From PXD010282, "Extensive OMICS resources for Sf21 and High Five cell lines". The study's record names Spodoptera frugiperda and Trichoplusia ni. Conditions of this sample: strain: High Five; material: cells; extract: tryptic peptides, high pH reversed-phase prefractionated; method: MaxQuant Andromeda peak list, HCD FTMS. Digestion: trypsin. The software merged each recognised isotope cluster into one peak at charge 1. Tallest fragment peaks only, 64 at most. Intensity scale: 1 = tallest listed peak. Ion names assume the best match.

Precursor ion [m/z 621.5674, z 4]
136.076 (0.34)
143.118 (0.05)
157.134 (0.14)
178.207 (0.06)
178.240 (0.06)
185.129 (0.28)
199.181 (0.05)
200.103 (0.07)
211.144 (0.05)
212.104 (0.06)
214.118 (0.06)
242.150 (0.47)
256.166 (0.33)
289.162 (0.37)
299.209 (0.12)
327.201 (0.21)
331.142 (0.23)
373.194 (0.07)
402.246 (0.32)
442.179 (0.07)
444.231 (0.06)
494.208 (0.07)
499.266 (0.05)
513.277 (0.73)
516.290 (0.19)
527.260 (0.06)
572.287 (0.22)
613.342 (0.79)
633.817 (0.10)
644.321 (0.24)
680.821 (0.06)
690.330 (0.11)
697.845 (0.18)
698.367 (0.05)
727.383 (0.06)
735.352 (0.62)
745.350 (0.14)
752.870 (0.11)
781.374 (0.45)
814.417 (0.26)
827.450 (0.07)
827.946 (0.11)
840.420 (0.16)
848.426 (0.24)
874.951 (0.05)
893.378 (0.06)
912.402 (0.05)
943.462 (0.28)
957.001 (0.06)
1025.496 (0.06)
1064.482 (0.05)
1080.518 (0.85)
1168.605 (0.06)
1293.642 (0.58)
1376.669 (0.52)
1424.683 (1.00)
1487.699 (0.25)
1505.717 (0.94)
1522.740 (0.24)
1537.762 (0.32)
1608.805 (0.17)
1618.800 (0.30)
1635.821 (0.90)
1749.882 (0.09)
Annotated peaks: 289.16 = y3 +GGR; 402.25 = y4 +L; 516.29 = y5 +N; 613.34 = y6 +P; 727.38 = y7 +N; 814.42 = y8 +S; 943.46 = y9 +E; 1080.52 = y10 +H; 633.82 = y12++ +SV; 697.85 = y13++ +Q; 1522.74 = y14 +Q; 1635.82 = y15 +L; 874.95 = y16++ +L; 242.15 = b2 +IQ; 373.19 = b3 +M; 444.23 = b4 +A; 572.29 = b5 +Q; 735.35 = b6 +Y; 848.43 = b7 +L; 499.27 = y5-NH3; 1376.67 = y13-H2O; 1505.72 = y14-NH3; 752.87 = y14-H2O++; 1618.80 = y15-NH3; 200.10 = int. AQ; 212.10 = int. NP; 331.14 = int. QMA; 494.21 = int. MAQY; 136.08 = imm(Y)
Leading candidate: IQMAQYLLQQSVHESNPNLGGR
Match confidence: 0.99
Formula: C106H171N33O34S; Monoisotopic mass: 2482.2387 Da; Error: +0.7 ppm; Bond coverage: 17 of 21; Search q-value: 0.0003; Source protein: Heterogeneous nuclear ribonucleoprotein K isoform X2 (LOC113503775, A0A7E5WLW4); Residues whose order the peaks leave open: I1-Q2, S11-V12, G20-R22